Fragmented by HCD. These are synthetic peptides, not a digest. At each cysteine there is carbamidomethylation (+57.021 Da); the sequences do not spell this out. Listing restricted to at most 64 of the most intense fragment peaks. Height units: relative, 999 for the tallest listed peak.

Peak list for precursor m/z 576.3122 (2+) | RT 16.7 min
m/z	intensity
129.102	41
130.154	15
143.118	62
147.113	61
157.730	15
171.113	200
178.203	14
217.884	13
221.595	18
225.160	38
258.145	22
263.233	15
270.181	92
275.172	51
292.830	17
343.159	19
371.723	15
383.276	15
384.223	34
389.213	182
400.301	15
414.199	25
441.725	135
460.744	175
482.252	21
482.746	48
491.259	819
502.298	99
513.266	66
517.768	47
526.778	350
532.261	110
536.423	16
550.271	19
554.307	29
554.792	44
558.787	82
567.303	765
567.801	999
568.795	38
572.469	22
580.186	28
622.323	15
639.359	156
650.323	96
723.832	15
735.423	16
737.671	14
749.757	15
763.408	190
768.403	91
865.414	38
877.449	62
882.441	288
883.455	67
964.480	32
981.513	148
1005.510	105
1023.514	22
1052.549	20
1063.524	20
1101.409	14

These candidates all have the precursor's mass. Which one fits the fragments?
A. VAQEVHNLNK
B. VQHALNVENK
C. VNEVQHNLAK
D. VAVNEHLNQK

Choice D, VAVNEHLNQK. b and y ions that find a matching peak: 7 for A, 4 for B, 5 for C and 20 for D.

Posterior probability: 0.99
Assigned peaks: {"129.102": "y1-H2O", "143.118": "a2", "147.113": "y1", "171.113": "b2", "258.145": "y2-NH3", "270.181": "b3", "275.172": "y2", "343.159": "int. VNE", "384.223": "b4", "389.213": "y3", "414.199": "int. AVNE", "441.725": "y7++", "482.252": "y8-H2O++", "482.746": "y8-NH3++", "491.259": "y8++", "502.298": "y4", "513.266": "b5", "517.768": "y9-H2O++", "526.778": "y9++", "567.303": "precursor-H2O++", "567.801": "precursor-NH3++", "639.359": "y5", "650.323": "b6", "763.408": "b7", "768.403": "y6", "865.414": "y7-NH3", "877.449": "b8", "882.441": "y7", "964.480": "y8-NH3", "981.513": "y8", "1005.510": "b9", "1052.549": "y9"}